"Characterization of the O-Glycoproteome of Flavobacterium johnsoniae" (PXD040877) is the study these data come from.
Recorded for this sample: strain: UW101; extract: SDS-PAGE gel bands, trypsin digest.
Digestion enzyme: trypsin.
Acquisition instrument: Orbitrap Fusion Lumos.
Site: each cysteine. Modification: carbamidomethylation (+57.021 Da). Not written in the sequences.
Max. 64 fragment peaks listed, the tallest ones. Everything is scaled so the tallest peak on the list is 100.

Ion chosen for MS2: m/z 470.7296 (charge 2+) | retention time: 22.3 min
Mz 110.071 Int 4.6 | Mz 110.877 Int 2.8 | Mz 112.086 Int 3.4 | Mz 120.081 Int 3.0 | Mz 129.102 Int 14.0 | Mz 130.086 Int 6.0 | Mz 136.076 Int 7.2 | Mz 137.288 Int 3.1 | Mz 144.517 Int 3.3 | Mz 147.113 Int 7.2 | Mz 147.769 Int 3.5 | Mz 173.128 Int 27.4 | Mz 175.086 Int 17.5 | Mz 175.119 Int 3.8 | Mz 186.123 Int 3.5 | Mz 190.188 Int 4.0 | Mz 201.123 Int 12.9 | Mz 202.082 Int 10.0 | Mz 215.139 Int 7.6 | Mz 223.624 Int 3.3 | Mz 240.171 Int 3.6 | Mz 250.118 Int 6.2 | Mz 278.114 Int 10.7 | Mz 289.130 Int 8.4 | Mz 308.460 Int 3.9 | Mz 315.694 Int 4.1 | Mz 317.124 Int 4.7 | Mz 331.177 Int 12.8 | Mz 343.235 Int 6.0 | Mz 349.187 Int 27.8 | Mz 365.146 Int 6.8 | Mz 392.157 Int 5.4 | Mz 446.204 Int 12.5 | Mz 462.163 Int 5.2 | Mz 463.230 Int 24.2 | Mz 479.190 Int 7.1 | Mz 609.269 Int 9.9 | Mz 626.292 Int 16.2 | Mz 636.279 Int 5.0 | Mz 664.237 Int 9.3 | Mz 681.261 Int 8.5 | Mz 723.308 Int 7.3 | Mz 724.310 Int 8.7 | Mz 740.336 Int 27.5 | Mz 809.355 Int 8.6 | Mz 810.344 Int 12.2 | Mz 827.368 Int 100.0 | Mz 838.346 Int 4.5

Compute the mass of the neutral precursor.
Take the m/z, subtract 1.00728, multiply what remains by 2, and you get 939.445 Da.

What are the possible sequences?
ISNYNW(+15.99)K (good, 90%)

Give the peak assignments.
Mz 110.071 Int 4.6 unassigned | Mz 110.877 Int 2.8 unassigned | Mz 112.086 Int 3.4 unassigned | Mz 120.081 Int 3.0 unassigned | Mz 129.102 Int 14.0 y1-H2O | Mz 130.086 Int 6.0 y1-NH3 | Mz 136.076 Int 7.2 imm Y | Mz 137.288 Int 3.1 unassigned | Mz 144.517 Int 3.3 unassigned | Mz 147.113 Int 7.2 y1 | Mz 147.769 Int 3.5 unassigned | Mz 173.128 Int 27.4 a2 | Mz 175.086 Int 17.5 unassigned | Mz 175.119 Int 3.8 unassigned | Mz 186.123 Int 3.5 unassigned | Mz 190.188 Int 4.0 unassigned | Mz 201.123 Int 12.9 b2 | Mz 202.082 Int 10.0 internal SN | Mz 215.139 Int 7.6 unassigned | Mz 223.624 Int 3.3 unassigned | Mz 240.171 Int 3.6 unassigned | Mz 250.118 Int 6.2 internal NY-CO | Mz 278.114 Int 10.7 internal NY | Mz 289.130 Int 8.4 internal NW(+15.99)-CO | Mz 308.460 Int 3.9 unassigned | Mz 315.694 Int 4.1 unassigned | Mz 317.124 Int 4.7 internal NW(+15.99) | Mz 331.177 Int 12.8 y2-H2O | Mz 343.235 Int 6.0 unassigned | Mz 349.187 Int 27.8 y2 | Mz 365.146 Int 6.8 internal SNY | Mz 392.157 Int 5.4 internal NYN | Mz 446.204 Int 12.5 y3-NH3 | Mz 462.163 Int 5.2 unassigned | Mz 463.230 Int 24.2 y3 | Mz 479.190 Int 7.1 internal SNYN | Mz 609.269 Int 9.9 y4-NH3 | Mz 626.292 Int 16.2 y4 | Mz 636.279 Int 5.0 unassigned | Mz 664.237 Int 9.3 unassigned | Mz 681.261 Int 8.5 unassigned | Mz 723.308 Int 7.3 y5-NH3 | Mz 724.310 Int 8.7 unassigned | Mz 740.336 Int 27.5 y5 | Mz 809.355 Int 8.6 y6-H2O | Mz 810.344 Int 12.2 y6-NH3 | Mz 827.368 Int 100.0 y6 | Mz 838.346 Int 4.5 unassigned

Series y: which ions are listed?
y1, y2, y3, y4, y5 and y6.